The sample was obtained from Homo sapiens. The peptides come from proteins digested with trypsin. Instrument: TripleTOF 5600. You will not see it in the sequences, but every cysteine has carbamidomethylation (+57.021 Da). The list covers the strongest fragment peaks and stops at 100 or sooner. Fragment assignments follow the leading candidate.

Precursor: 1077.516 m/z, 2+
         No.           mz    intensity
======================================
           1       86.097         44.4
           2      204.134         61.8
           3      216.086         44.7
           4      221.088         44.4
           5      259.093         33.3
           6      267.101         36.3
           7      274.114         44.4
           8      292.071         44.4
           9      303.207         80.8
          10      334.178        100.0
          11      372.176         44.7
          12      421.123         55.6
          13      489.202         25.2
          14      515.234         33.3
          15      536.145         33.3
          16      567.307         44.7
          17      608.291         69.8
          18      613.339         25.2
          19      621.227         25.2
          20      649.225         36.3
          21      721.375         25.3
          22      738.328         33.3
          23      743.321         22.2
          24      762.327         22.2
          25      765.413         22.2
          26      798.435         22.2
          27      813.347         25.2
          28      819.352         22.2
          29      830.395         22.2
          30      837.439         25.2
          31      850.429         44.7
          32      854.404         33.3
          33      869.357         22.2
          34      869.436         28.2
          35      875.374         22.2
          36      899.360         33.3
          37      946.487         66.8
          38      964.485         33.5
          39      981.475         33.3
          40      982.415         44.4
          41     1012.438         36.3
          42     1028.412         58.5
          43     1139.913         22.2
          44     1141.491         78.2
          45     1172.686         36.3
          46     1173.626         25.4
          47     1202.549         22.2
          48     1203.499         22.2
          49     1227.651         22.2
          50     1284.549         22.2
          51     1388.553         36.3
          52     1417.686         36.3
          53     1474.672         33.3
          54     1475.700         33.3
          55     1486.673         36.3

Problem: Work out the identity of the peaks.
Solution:
204.134 y2 +GK
303.207 y3 +V
567.307 y5 +YT
946.487 y8 +HEI
1172.686 y10 +LI
854.404 y14++
334.178 b3 +YGI
738.328 b6 +ICM
982.415 b8 +ED
1474.672 b12
421.123 CME internal
489.202 MEDL internal
536.145 CMED internal
86.097 immonium L/I

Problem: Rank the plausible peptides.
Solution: YGIICMEDLIHEIYTVGK
Match probability: 99%

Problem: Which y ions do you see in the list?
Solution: y2, y3, y5, y8, y10 and y14.

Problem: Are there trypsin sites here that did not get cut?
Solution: There are none.

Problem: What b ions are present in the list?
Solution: b3, b6, b8 and b12.